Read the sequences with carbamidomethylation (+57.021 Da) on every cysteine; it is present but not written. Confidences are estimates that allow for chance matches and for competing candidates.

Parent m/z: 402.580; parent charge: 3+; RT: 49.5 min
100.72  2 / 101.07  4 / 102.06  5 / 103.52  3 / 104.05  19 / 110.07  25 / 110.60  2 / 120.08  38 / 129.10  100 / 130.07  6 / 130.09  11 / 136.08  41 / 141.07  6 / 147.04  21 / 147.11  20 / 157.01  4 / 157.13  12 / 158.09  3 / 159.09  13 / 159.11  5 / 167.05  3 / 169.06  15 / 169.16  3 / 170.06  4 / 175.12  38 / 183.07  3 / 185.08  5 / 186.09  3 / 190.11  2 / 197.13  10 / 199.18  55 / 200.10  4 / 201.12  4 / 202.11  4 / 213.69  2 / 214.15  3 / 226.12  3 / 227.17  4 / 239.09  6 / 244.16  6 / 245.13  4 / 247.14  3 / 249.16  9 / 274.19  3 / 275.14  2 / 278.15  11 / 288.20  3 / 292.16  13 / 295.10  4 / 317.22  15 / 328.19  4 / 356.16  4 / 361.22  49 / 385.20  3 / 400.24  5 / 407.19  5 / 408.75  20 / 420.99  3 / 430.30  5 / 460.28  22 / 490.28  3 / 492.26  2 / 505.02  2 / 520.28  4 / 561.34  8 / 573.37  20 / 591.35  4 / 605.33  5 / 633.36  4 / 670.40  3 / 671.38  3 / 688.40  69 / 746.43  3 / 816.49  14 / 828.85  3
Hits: {"LIYKDLVSVR": "confident, 99%"}
Mods: none
Monoisotopic mass: 1204.7180 Da
Share of listed intensity explained: 45%
From protein: Cilia- and flagella-associated protein 300 (CFAP300, Q9BRQ4)
Residues: 196-205
Protein's organism: Homo sapiens
Peaks accounted for: y1 175.12; y2 274.19; y3 361.22; y4 460.28; y5 573.37; y6 688.40; y7 816.49; y7^2 408.75; y8^2 490.28; b2 227.17; b5 633.36; b6 746.43; y1-17 158.09; y6-17 671.38; y7-17^2 400.24; a2 199.18; internal YK 292.16; internal DLV 328.19; internal YKD 407.19; internal IYKD 520.28; imm Y 136.08

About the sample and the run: Taxon: Homo sapiens. Sample conditions: material: ejaculated spermatozoa. Enzyme: trypsin. The peptide ions were fragmented by HCD.